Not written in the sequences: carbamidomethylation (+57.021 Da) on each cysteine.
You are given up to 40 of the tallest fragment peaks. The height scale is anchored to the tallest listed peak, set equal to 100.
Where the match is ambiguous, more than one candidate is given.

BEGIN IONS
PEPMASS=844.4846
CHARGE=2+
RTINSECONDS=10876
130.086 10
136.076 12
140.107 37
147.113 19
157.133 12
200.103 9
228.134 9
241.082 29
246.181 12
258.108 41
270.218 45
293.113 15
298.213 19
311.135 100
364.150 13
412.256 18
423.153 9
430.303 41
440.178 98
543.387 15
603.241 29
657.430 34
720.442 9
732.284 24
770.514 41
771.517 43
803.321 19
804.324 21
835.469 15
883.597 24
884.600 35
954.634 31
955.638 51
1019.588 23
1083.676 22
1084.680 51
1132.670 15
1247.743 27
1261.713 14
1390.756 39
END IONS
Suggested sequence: K(prop)IEEIK(prop)DFLLTAR, 75%
Observed mass: 1686.955 Da
Annotation:
mz,ion
270.218,a2
1390.756,y11
1019.588,y8
298.213,b2
1132.670,y9
835.469,y7
1261.713,y10
157.133,a1
720.442,y6

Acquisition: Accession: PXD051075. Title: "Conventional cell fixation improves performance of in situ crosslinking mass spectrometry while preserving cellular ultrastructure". The study covers Escherichia coli and Homo sapiens. The proteins were cleaved with trypsin. Instrument used: Orbitrap Eclipse. Fragmentation used: HCD.